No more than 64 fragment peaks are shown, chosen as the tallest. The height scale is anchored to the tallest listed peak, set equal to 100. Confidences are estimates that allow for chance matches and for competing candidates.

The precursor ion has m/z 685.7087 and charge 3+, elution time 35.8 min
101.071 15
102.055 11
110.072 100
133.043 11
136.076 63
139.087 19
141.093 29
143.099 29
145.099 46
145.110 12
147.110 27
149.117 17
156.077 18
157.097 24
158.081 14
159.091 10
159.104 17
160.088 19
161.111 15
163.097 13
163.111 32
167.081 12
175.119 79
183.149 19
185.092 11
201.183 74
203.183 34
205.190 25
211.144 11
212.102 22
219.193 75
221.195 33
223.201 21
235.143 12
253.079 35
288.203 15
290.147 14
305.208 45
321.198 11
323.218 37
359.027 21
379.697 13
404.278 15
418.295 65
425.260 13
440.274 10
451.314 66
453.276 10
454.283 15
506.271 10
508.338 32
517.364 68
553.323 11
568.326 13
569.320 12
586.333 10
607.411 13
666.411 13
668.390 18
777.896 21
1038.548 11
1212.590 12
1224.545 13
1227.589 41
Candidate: (itraq8)-LVPNSTTDQELQHIR
How sure: 0.99
Alternative assignments: none found
Modified residues: an iTRAQ 8-plex tag on the N-terminus
Chemical formula: C81[13C]7H147N26[15N]O29
Error: -1.0 ppm
Bonds covered: 8 of 14
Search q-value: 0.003
Protein: Eukaryotic translation initiation factor 6 (EIF6, A0A423SAR7)
Position in protein: 13-27
Organism: Penaeus vannamei
Neutral mass: 2054.104 Da
Termini: one end was not made by the enzyme
Residues whose order the peaks leave open: P3-T7, D8-E10
Assigned peaks:
101.07 → Q immonium
102.06 → E immonium
110.07 → H immonium
175.12 → y1
288.20 → y2
418.30 → b1
425.26 → y3
517.36 → b2
553.32 → y4
666.41 → y5
1038.55 → y8

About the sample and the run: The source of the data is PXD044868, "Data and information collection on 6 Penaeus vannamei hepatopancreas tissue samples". Sampled organism(s): Penaeus vannamei. Experimental condition: material: hepatopancreas; treatment: white spot syndrome virus infection; time: 12 h post infection. Cleavage enzyme: trypsin. Recorded on Q Exactive HF.